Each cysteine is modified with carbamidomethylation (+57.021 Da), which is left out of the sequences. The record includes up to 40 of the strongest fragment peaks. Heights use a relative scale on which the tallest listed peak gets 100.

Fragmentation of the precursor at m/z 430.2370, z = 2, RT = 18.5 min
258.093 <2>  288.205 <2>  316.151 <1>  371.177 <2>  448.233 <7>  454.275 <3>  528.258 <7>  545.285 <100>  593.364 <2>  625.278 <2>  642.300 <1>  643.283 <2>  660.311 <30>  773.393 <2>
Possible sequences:
- EHVSFLK (prob. 0.60)
- none of these (prob. 0.40)
Observed mass: 858.459 Da
Annotated peaks: y5+ at 593.364
Another precursor seems to contribute: SIDPCIR, 2+, precursor 430.72. Ions: y2+ at 288.205, b3+ at 316.151, y3+ at 448.233, y4+ at 545.285, y5+ at 660.311, y6+ at 773.393

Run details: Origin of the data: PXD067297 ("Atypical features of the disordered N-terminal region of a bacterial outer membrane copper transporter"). Material from Caulobacter vibrioides NA1000 was analysed. Conditions of this sample: strain: NA1000; medium: PYE. Digestion enzyme: trypsin. Spectra were acquired on timsTOF Pro.